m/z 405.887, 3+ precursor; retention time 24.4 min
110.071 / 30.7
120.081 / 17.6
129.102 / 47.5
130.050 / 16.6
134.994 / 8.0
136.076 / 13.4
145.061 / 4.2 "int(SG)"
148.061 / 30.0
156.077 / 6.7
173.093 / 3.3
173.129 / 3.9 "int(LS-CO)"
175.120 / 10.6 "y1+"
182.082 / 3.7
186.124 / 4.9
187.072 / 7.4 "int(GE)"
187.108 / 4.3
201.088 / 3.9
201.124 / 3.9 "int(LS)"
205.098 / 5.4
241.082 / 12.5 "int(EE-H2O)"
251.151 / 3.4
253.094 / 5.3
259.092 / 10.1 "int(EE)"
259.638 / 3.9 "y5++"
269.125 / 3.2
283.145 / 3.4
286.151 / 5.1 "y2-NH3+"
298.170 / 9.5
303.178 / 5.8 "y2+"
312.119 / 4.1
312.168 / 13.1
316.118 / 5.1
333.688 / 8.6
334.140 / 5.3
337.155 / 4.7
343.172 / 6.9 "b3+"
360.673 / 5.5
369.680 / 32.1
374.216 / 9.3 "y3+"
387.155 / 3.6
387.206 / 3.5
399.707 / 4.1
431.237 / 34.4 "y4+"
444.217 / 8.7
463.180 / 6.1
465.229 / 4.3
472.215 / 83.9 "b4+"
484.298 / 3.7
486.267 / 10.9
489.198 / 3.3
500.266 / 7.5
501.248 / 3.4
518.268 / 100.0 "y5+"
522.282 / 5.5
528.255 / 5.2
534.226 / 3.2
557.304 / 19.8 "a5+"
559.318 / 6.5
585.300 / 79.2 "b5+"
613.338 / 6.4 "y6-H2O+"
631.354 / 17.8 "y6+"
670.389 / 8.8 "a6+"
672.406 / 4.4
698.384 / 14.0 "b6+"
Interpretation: RGEEILSGAQR
Posterior probability: 99%
Elemental formula: C49H86N18O18; Monoisotopic mass: 1214.6367 Da; Intensity explained: 54%; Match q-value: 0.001; Protein: Aspartate--tRNA ligase, cytoplasmic (DARS1, P14868); Protein positions: 421-431

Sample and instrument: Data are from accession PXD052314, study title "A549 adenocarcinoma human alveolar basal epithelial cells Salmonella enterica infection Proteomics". Species listed for the study: Escherichia coli and Homo sapiens. A549 cells infected with Salmonella enterica; MAPP proteasome-peptide isolation, proteasome pull-down and whole-cell extract; trypsin digestion for shotgun; label-free LC-MS/MS on Orbitrap Exploris 480. The sample: strain: A549; material: cells. There was no protease digestion in this experiment. Acquired on Orbitrap Exploris 480 with HCD.